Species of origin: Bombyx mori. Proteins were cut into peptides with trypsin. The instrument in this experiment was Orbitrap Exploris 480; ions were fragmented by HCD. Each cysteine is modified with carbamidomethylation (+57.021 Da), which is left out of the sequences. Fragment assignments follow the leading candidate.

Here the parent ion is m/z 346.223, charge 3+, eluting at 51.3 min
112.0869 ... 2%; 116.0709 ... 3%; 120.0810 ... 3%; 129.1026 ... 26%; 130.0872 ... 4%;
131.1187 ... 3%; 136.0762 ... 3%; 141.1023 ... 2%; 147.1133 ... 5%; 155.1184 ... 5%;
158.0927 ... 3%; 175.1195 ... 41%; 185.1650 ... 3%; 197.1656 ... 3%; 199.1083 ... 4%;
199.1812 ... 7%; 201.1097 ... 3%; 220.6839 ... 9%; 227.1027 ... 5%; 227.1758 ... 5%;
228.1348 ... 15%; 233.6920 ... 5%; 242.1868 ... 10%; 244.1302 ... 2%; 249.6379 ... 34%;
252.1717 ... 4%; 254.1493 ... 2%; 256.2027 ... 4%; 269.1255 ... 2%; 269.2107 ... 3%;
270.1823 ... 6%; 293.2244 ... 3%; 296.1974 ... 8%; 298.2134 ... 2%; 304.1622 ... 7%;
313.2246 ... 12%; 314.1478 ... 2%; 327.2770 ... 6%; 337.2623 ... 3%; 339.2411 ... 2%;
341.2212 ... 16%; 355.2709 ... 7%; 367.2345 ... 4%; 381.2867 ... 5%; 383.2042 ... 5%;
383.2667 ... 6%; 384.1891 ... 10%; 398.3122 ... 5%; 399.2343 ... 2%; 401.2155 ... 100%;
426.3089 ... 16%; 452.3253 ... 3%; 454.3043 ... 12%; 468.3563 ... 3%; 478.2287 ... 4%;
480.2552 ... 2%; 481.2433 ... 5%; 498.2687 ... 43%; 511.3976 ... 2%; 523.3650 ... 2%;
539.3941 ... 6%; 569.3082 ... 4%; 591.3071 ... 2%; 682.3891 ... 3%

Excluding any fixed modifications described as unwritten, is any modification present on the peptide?
No modifications to list.

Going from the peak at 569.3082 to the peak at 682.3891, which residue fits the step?
The gap equals 113.0809 and corresponds to leucine or isoleucine (L/I), which has a residue mass of 113.0841.

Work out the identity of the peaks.
175.12 (y(1)) | 304.16 (y(2)) | 401.22 (y(3)) | 201.11 (y(3)++) | 498.27 (y(4)) | 249.64 (y(4)++) | 569.31 (y(5)) | 682.39 (y(6)) | 228.13 (y(6)+++) | 242.19 (b(2)) | 355.27 (b(3)) | 468.36 (b(4)) | 539.39 (b(5)) | 158.09 (y(1)-NH3) | 383.20 (y(3)-H2O) | 384.19 (y(3)-NH3) | 480.26 (y(4)-H2O) | 481.24 (y(4)-NH3) | 337.26 (b(3)-H2O) | 327.28 (a(3)) | 511.40 (a(5)) | 199.11 (PE-CO internal) | 199.18 (II-CO internal) | 227.10 (PE internal) | 227.18 (II internal) | 298.21 (IIA internal) | 426.31 (KIIA internal) | 112.09 (Imm-R-NH3)

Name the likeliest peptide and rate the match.
IKIIAPPER [near certain, 99%]